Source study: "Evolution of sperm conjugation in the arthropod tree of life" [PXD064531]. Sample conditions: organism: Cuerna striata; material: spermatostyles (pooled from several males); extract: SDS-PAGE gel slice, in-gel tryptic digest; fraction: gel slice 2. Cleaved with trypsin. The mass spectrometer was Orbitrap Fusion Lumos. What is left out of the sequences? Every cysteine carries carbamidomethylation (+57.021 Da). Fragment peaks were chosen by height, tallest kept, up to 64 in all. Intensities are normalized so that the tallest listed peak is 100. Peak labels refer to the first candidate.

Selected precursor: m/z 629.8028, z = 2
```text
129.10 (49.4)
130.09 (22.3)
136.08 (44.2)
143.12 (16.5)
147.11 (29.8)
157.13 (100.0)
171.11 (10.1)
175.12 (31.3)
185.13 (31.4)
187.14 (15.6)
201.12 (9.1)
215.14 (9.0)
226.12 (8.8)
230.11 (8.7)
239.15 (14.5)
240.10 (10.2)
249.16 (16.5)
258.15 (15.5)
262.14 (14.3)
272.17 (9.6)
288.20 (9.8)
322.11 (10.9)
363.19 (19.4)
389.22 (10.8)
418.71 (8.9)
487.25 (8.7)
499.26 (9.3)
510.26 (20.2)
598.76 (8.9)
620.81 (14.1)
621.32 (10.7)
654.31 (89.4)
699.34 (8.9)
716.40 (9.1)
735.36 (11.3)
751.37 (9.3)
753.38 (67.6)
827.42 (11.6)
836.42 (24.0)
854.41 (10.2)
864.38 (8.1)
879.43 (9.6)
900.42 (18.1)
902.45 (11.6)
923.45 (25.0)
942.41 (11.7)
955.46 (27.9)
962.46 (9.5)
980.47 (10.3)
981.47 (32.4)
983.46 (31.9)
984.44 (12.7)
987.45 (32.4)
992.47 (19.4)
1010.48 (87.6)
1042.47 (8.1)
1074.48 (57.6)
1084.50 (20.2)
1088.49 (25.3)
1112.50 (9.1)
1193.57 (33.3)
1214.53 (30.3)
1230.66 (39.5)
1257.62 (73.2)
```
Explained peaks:
147.11 → y1
262.14 → y2
363.19 → y3
510.26 → y4
654.31 → y6
753.38 → y7
900.42 → y8
987.45 → y9
1074.48 → y10
185.13 → b2
1112.50 → b11
129.10 → y1-H2O
130.09 → y1-NH3
836.42 → y8-CH4SO
923.45 → y9-CH4SO
1010.48 → y10-CH4SO
157.13 → a2
1084.50 → a11
322.11 → internal SSM(ox)
Rank 1: AISSM(ox)VGSFTDK
Estimated confidence: 0.99
Mods: oxidation on M5
Backbone bonds with an ion: 9 of 11
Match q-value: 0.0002
Observed mass: 1257.591 Da